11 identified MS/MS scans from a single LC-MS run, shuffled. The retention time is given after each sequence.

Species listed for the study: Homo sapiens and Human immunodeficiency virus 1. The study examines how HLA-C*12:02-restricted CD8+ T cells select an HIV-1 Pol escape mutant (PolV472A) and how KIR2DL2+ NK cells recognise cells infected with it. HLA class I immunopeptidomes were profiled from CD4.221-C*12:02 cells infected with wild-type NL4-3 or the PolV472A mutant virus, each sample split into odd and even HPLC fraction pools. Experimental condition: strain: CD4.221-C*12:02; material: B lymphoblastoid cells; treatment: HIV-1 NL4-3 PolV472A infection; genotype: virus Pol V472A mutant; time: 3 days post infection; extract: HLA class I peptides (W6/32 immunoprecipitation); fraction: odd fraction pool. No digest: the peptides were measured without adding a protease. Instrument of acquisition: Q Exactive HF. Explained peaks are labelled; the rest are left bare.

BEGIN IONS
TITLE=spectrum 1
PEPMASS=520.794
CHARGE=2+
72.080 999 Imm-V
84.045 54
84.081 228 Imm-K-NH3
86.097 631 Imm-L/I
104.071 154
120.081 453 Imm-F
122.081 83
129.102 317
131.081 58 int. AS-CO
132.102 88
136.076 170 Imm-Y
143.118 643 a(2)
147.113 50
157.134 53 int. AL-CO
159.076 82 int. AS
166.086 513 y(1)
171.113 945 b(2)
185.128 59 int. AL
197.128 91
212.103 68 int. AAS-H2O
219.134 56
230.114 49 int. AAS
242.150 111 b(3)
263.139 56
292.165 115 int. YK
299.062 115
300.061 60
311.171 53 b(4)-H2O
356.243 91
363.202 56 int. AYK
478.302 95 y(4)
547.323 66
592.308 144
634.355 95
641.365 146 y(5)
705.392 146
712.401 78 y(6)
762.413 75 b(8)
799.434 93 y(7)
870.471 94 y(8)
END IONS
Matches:
1. VAASAYKALF | 0.99
RT: 55.1 min

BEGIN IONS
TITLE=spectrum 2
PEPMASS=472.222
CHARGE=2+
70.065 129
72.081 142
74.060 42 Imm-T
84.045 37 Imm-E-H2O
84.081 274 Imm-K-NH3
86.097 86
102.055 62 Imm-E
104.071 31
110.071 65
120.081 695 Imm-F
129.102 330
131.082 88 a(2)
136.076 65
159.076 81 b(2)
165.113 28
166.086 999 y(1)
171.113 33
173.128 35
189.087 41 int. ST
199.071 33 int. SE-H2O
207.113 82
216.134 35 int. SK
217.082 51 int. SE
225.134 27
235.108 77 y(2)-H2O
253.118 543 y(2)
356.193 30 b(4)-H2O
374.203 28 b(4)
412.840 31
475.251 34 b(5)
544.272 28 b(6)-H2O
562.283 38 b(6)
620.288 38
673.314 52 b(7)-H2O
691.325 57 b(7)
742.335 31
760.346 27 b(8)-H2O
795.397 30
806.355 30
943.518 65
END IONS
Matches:
1. ASKSTSESF | 0.99
RT: 28.7 min

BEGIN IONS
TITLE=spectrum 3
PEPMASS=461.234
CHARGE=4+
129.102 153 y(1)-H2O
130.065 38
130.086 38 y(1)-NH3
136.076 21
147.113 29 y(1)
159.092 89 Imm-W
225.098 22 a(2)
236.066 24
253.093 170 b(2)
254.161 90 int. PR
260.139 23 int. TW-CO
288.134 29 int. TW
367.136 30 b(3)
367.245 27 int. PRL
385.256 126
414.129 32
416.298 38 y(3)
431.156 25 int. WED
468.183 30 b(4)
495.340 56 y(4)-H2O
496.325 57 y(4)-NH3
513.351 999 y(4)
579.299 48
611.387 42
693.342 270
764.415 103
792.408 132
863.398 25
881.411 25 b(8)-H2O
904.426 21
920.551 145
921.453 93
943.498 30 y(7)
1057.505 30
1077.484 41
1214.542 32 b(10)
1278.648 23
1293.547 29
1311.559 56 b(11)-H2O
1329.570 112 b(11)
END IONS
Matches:
1. DHNTKTTTWEDPRLK | 0.99
RT: 33.9 min

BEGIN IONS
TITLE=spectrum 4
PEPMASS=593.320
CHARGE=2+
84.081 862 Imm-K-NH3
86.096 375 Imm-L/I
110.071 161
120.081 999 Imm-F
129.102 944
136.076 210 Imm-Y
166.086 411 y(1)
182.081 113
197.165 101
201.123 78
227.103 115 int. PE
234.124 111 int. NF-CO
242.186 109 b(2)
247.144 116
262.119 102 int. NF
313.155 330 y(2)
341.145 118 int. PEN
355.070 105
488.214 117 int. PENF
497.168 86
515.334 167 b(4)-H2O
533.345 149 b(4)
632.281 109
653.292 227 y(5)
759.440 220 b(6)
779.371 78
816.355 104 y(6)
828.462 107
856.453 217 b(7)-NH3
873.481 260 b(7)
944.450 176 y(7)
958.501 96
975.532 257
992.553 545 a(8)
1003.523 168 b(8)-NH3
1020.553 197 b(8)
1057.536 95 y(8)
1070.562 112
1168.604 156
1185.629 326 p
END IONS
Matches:
1. KIKYPENFF | 0.99
RT: 50.9 min

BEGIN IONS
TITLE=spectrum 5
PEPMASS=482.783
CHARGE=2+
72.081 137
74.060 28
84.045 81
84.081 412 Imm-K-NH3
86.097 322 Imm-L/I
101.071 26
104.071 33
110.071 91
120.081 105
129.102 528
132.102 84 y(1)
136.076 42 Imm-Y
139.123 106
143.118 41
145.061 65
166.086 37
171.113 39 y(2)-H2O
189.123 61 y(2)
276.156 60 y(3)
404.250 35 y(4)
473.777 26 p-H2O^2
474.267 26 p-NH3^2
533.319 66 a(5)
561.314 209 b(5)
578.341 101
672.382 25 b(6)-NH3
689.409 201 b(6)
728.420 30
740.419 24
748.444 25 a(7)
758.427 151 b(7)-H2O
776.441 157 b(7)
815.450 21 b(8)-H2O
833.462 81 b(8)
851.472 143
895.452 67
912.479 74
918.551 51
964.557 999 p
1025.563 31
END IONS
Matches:
1. RAYGLKSGL | 0.99
RT: 34.6 min

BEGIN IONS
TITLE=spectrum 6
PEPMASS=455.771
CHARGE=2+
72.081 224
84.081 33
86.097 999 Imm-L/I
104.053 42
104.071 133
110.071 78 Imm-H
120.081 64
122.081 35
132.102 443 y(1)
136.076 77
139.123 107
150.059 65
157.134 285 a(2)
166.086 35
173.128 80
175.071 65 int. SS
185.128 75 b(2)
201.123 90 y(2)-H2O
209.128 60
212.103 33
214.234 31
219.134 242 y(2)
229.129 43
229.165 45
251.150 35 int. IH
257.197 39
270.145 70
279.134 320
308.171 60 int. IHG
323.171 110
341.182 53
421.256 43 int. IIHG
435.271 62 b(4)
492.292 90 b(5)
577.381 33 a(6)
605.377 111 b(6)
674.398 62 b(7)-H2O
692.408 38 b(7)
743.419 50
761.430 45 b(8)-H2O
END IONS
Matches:
1. AIIHGLSSL | 0.99
RT: 53.6 min

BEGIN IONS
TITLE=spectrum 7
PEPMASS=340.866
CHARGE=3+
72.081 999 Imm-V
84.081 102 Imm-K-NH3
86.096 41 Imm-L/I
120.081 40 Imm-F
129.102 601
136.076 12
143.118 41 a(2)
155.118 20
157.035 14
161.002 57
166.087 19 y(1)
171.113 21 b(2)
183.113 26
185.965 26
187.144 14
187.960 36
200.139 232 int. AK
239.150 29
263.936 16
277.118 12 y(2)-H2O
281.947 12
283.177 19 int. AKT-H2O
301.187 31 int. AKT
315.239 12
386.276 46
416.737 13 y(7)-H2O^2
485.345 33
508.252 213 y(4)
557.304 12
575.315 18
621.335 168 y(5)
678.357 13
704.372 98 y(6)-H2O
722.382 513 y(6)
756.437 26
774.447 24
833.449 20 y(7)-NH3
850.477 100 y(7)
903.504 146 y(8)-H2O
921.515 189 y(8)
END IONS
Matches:
1. VAKTLGREF | 0.99
RT: 34.1 min

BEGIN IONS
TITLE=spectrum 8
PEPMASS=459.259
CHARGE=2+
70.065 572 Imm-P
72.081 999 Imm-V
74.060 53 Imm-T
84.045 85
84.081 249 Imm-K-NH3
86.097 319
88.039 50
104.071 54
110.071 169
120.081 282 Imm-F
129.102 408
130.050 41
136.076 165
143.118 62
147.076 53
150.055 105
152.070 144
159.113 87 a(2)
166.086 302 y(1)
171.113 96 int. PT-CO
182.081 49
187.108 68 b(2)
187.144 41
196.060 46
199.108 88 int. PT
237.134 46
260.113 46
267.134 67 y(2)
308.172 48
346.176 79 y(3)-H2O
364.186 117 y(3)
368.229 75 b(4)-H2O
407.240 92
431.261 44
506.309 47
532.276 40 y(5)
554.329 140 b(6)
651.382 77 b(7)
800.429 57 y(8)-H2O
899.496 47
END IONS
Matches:
1. VSKAPAPTF | 0.99
RT: 39.0 min

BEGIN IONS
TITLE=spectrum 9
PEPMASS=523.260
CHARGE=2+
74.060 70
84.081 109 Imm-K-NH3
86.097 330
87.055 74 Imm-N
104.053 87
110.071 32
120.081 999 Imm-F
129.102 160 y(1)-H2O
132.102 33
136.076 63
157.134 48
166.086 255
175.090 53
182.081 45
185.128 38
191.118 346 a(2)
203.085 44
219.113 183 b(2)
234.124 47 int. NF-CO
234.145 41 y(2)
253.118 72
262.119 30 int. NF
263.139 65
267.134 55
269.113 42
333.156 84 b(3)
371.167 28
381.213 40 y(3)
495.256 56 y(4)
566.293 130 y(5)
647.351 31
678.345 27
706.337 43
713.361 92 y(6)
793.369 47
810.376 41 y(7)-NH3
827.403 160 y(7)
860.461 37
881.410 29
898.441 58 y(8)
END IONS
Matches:
1. FANFANFSK | 0.99
RT: 52.6 min

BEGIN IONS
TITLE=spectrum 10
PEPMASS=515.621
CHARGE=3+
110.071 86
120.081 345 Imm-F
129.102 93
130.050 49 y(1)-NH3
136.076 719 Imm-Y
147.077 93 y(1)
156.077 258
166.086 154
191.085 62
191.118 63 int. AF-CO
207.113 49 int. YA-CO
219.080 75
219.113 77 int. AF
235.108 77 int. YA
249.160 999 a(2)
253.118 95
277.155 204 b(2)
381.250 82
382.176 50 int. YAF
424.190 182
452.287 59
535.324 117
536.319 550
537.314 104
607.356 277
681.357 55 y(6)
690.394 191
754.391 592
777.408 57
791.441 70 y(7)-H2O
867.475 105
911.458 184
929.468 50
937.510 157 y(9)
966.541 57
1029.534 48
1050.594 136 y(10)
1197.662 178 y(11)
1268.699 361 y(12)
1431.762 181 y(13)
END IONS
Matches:
1. LYAFLGAKFKTSAQ | 0.99
Apparently also in the isolation window: YIM(ox)APGLLH/2 at m/z 515.77, with y(1) 156.08, b(3) 424.19, y(5) 536.32, y(6) 607.36, y(7) 754.39, y(8) 867.48
RT: 53.7 min

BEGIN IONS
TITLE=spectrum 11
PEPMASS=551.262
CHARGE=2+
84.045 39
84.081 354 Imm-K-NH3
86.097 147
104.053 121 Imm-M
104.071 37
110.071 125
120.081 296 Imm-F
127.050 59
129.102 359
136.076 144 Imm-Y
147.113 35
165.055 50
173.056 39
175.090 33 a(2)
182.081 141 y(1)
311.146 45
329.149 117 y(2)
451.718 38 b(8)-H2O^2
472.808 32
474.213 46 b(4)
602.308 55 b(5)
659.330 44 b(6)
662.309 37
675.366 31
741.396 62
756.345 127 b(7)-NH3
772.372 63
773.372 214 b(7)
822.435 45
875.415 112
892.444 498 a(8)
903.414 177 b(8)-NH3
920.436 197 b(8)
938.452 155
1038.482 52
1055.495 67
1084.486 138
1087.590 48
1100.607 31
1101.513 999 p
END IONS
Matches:
1. MARDKGNFY | 0.99
RT: 32.0 min